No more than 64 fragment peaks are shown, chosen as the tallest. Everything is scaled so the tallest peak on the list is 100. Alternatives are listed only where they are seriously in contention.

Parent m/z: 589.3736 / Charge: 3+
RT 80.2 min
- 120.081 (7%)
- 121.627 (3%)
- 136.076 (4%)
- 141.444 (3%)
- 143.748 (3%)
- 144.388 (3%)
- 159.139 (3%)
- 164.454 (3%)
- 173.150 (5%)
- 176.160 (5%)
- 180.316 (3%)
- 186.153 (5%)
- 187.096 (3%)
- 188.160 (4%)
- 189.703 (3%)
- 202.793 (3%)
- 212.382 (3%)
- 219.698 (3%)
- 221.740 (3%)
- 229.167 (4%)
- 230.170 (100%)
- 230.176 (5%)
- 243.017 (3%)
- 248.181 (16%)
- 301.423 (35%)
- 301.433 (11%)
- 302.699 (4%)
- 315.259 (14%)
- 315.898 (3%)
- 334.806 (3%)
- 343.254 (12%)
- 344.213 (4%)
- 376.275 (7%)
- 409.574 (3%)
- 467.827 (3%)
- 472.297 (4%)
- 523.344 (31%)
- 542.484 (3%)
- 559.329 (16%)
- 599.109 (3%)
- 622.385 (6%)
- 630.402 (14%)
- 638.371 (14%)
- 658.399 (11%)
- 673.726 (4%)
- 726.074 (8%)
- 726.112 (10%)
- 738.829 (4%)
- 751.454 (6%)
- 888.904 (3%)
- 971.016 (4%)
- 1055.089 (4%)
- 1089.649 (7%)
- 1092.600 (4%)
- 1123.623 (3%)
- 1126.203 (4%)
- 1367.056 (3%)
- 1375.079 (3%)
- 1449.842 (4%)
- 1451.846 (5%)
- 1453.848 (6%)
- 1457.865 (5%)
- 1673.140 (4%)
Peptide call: (tmt)-IESVK(tmt)LDFK(tmt) (confident)
Modifications: a TMT 6/10/11-plex tag on the N-terminus, a TMT 6/10/11-plex tag on K5 and a TMT 6/10/11-plex tag on K9
Elemental formula: C74[13C]12H143N14[15N]3O21
Calculated monoisotopic mass: 1765.0958 Da
Precursor error: +1.8 ppm
Explained intensity: 49%
Bond coverage: 8 of 8
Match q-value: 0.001
Protein's organism: Mus musculus
Observed mass: 1765.099 Da
Annotated peaks: 376.275 y1, 523.344 y2, 638.371 y3, 751.454 y4, 343.254 b1, 472.297 b2, 559.329 b3, 658.399 b4, 622.385 b7 2+, 315.259 a1, 630.402 a4, 120.081 imm(F), 230.170 intact tag

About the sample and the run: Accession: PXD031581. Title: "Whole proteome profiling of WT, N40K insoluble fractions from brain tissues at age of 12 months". Sample origin: Mus musculus. Sample details: run type: fraction series; material: hippocampus; time: 12 months of age; extract: RIPA-insoluble fraction (8 M urea, 2% SDS); tmt mix: wild type and N40K transgenic; fraction: 25. Digested with trypsin. Which instrument and fragmentation? Q Exactive HF and HCD.